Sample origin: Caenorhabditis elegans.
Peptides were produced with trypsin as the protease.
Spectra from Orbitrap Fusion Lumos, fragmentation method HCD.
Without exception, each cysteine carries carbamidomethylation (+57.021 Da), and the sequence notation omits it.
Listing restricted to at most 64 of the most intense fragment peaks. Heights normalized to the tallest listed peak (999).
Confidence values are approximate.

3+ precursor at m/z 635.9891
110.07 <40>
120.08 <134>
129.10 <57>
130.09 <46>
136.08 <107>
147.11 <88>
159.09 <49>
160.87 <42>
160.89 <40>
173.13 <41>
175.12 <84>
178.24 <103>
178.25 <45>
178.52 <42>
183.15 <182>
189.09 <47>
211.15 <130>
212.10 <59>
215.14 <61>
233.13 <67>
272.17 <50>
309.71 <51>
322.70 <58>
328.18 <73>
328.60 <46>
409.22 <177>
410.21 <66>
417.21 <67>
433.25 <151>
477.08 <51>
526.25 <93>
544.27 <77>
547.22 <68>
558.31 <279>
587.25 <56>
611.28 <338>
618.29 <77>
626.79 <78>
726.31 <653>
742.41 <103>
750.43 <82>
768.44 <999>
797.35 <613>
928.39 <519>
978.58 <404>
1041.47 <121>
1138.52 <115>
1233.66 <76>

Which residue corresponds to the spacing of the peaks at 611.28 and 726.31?
A residue mass of 115.03, that of asparagine (N) with deamidation, matches the observed gap of 115.03.

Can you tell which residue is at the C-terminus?
R = arginine.

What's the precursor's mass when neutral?
Taking the proton mass 1.00728 off the m/z and then multiplying by 3 gives 1904.945 Da.

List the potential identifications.
KGWSVPLPIMAN[Deamidated]SDFSR, 99%

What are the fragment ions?
175.12 y_1, 409.22 y_3, 611.28 y_5, 726.31 y_6, 797.35 y_7, 928.39 y_8, 1041.47 y_9, 1138.52 y_10, 558.31 b_5, 328.18 b_6²⁺, 768.44 b_7, 433.25 b_8²⁺, 978.58 b_9, 750.43 b_7-H2O, 183.15 internal PL-CO, 211.15 internal PL, 120.08 Imm-F, 159.09 Imm-W

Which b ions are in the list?
b5, b6, b7, b8 and b9.

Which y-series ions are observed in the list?
y1, y3, y5, y6, y7, y8, y9 and y10.